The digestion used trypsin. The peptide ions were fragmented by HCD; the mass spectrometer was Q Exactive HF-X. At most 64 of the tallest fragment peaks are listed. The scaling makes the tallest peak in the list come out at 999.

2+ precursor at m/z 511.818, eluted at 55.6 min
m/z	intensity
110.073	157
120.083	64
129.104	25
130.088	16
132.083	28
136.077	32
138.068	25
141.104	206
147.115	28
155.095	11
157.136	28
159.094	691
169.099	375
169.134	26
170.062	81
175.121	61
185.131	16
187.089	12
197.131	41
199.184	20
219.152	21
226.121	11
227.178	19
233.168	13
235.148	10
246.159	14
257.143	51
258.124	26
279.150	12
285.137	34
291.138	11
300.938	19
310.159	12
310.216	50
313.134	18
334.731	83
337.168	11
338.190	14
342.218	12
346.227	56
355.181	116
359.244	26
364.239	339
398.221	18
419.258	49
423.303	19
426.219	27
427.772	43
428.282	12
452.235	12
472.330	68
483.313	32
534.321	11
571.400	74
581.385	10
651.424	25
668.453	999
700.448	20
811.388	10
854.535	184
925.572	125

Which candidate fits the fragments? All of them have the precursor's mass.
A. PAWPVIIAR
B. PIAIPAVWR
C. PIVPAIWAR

A, that is, PAWPVIIAR. The b and y ions that match come to 13 for A, 2 for B and 4 for C.

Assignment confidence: very high
Annotated peaks:
| m/z | ion |
|---|---|
| 141.10 | a2 |
| 157.14 | IA-CO internal |
| 159.09 | W immonium |
| 169.10 | b2 |
| 169.13 | PV-CO internal |
| 175.12 | y1 |
| 185.13 | IA internal |
| 197.13 | PV internal |
| 199.18 | II-CO internal |
| 227.18 | II internal |
| 246.16 | y2 |
| 310.22 | PVI internal |
| 334.73 | y6 2+ |
| 337.17 | b3-H2O |
| 342.22 | y3-NH3 |
| 355.18 | b3 |
| 359.24 | y3 |
| 419.26 | y7-NH3 2+ |
| 423.30 | PVII internal |
| 427.77 | y7 2+ |
| 452.24 | b4 |
| 472.33 | y4 |
| 571.40 | y5 |
| 651.42 | y6-NH3 |
| 668.45 | y6 |
| 854.54 | y7 |
| 925.57 | y8 |